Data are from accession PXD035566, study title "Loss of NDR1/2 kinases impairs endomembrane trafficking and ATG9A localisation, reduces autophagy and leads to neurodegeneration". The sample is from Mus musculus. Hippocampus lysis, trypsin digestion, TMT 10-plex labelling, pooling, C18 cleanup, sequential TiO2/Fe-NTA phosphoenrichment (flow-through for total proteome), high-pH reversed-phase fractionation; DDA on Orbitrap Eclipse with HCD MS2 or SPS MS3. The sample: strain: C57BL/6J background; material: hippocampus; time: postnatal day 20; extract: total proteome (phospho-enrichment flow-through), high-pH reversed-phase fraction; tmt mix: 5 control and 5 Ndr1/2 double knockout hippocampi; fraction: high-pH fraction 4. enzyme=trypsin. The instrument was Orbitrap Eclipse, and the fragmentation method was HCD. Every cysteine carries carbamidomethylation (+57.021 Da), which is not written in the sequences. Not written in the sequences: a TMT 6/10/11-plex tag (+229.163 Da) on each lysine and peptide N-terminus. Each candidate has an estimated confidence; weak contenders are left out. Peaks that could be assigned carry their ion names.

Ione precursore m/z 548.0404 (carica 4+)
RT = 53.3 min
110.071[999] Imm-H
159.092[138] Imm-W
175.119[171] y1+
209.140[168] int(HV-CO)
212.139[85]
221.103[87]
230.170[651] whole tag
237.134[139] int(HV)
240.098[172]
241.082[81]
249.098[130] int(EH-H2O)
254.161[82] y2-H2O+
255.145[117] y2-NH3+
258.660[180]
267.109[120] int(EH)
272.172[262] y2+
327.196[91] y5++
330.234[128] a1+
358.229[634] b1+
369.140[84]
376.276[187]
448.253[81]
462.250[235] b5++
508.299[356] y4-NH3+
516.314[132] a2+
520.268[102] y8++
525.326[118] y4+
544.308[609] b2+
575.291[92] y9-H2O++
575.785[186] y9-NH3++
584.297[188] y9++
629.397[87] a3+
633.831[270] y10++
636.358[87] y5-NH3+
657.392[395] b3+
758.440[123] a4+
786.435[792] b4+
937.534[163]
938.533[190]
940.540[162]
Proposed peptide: QWLEHVQQEEQPRPR
Certainty: 99%
Modifications: only the fixed ones
Mass error: -0.7 ppm
Explained intensity: 84%
Cleavages seen: 11 of 14
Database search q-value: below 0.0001
Observed mass: 2188.132 Da
Order not fixed by the main ion series: Q8-E10, P12-R13